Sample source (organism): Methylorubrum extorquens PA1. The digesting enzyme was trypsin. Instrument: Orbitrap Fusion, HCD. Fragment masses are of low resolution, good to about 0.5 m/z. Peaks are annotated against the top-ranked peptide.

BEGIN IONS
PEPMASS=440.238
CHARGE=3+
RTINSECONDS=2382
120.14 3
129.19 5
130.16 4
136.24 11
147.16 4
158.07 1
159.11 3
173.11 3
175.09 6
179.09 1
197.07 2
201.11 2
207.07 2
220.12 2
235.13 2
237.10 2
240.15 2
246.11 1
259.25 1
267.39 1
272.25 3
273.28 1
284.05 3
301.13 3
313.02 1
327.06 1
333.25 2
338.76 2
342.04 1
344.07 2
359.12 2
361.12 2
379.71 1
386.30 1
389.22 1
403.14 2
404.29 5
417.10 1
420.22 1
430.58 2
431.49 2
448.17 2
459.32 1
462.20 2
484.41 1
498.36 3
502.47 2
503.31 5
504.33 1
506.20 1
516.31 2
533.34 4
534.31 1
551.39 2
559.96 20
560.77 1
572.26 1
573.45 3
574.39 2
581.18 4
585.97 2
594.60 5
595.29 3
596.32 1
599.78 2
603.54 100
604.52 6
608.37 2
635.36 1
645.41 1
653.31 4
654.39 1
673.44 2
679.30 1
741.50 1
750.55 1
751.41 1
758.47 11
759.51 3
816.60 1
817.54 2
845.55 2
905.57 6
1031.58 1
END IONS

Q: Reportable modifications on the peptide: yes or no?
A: No modification to report.

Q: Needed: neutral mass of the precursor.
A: 1317.692 Da, the result of (m/z minus 1.00728) times 3.

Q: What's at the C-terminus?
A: Arginine, R.

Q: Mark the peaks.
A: 175.09 is y1, 462.20 is y3, 533.34 is y4, 758.47 is y6, 905.57 is y7, 559.96 is y9^2, 603.54 is y10^2, 272.25 is b5-H2O^2, 173.11 is a2, 120.14 is imm F, 159.11 is imm W, 534.31 is y4 isotope, 759.51 is y6 isotope

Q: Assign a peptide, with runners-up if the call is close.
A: ISGRFPQATWR
Probability correct: 99%
Not ruled out: none in contention

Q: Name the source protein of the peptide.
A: 5-aminolevulinate synthase (hemA, A0A1P8QV92), residues 80 to 90 (other genes whose proteins hold it: 1).

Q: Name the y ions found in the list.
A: y1, y3, y4, y6, y7, y9 and y10.